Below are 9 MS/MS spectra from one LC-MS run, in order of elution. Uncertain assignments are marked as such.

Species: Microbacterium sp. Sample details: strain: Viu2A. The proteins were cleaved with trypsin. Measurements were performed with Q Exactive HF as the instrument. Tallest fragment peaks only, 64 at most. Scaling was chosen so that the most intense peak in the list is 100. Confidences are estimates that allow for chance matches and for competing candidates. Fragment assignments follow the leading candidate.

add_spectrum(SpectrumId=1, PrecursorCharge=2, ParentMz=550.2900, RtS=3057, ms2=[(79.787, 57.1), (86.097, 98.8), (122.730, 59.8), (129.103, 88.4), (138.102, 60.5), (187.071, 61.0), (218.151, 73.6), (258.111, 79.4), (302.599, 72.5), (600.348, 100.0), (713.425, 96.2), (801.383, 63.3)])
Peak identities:
- y6, 600.348
- y7 +L, 713.425
- b2 +DA, 187.071
- b3 +A, 258.111
- immonium L/I, 86.097
Peptide call: DAAELSGPALR (0.90)
Modifications: none | Monoisotopic mass: 1098.5669 Da | Order taken from the database: D1-A2, S6-R11

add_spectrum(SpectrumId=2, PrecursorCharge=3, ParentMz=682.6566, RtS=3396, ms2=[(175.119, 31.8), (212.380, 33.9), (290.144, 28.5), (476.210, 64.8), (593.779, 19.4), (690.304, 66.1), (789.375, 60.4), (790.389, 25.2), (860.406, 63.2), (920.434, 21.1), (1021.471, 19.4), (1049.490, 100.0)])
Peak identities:
- y1 +R, 175.119
- y2 +D, 290.144
- y4 +GE, 476.210
- y6 +VD, 690.304
- y7 +V, 789.375
- y8 +A, 860.406
- b8, 920.434
- b9 +E, 1049.490
- b10^2 +H, 593.779
Peptide call: REGVEYSVEHAVVDGEDR (0.90)
Modifications: none | Monoisotopic mass: 2044.9450 Da | Order taken from the database: R1-V8, V13-D14, G15-E16

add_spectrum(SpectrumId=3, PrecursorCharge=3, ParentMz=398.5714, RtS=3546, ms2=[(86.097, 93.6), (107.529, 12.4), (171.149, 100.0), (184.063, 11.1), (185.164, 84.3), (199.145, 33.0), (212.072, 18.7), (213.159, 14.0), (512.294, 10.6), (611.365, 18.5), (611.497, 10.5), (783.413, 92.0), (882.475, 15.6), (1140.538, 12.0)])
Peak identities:
- y4, 512.294
- y5 +V, 611.365
- y7 +GD, 783.413
- y8 +V, 882.475
- b2 +VV, 199.145
- a2, 171.149
- VI-28 internal, 185.164
- VI internal, 213.159
- immonium L/I, 86.097
Peptide call: VVIVGDVLHSR (0.99)
Modifications: none | Monoisotopic mass: 1192.6928 Da | Order taken from the database: G5-D6, L8-R11

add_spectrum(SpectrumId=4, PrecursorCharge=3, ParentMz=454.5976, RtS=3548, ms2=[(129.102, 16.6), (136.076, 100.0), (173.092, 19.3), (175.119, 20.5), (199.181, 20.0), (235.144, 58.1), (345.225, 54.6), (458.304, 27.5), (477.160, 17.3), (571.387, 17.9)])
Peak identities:
- y1 +R, 175.119
- y3 +IG, 345.225
- y4 +L, 458.304
- y5 +L, 571.387
- a2, 235.144
- immonium Y, 136.076
Peptide call: YVEKDGVLLIGR (0.90)
Modifications: none | Monoisotopic mass: 1360.7715 Da | Order taken from the database: Y1-V7, I10-G11

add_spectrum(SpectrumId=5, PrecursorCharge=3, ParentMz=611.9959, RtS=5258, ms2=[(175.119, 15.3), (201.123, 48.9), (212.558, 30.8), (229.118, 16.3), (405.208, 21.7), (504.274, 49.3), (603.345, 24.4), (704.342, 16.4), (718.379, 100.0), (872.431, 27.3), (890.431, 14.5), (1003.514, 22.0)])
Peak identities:
- y1 +R, 175.119
- y3 +TE, 405.208
- y4 +V, 504.274
- y5 +V, 603.345
- y6 +D, 718.379
- b2 +EV, 229.118
- b9, 890.431
- b10 +L, 1003.514
- b7-18, 704.342
- b9-18, 872.431
- a2, 201.123
Peptide call: EVLAHDGPALLDVVTER (0.99)
Modifications: none | Monoisotopic mass: 1832.9632 Da | Order taken from the database: E1-V2, L3-A9, T15-E16

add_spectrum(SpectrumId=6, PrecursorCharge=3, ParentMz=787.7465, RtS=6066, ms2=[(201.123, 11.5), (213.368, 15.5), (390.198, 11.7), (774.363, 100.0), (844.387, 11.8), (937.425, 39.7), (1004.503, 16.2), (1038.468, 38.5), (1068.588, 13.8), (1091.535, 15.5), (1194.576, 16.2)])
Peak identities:
- y4, 390.198
- y8, 774.363
- y9 +Y, 937.425
- y10 +T, 1038.468
- y12 +GV, 1194.576
- b10, 1068.588
- VT internal, 201.123
Peptide call: LGKDVVDLLDVGVTYPTADGGEK (0.90)
Modifications: none | Monoisotopic mass: 2360.2111 Da | Order taken from the database: L1-D10, G12-V13, P16-D19, G20-K23

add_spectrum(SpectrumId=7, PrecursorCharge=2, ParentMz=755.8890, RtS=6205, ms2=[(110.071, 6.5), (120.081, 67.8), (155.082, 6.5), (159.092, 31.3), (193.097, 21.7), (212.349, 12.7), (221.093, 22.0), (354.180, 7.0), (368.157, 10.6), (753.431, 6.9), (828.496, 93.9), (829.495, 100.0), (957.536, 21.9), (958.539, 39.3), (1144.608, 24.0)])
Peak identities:
- y8, 828.496
- y9 +E, 957.536
- b2 +GY, 221.093
- b3 +F, 368.157
- a2, 193.097
- immonium F, 120.081
- immonium W, 159.092
- y8 13C, 829.495
Peptide call: GYFWEPTIVSGVR (0.90)
Modifications: none | Monoisotopic mass: 1509.7616 Da | Order taken from the database: G1-Y2, P6-R13

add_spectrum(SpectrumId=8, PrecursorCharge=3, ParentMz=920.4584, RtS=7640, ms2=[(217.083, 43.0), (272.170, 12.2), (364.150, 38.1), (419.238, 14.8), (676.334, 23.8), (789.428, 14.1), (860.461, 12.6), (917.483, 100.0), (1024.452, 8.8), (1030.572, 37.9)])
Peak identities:
- y2 +PR, 272.170
- y3 +F, 419.238
- y5 +QE, 676.334
- y6 +L, 789.428
- y7 +A, 860.461
- y8 +G, 917.483
- y9 +L, 1030.572
- b2 +SE, 217.083
- b3 +F, 364.150
Peptide call: SEFAPETLTHESESALLGALQEFPR (0.90)
Modifications: none | Monoisotopic mass: 2758.3450 Da | Order taken from the database: S1-E2, A4-L16, Q21-E22, P24-R25

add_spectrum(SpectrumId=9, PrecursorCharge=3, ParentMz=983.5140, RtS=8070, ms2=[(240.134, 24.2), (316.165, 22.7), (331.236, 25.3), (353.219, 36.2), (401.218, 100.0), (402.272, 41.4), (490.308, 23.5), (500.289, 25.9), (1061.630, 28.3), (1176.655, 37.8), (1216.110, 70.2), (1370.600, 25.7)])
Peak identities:
- y3 +LAK, 331.236
- y4 +A, 402.272
- y10, 1061.630
- y11 +D, 1176.655
- y23^2, 1216.110
- b4-18, 401.218
- b5-18, 500.289
Peptide call: ALFSVPEGDGWRDISAADFQTAVIALAK (0.60)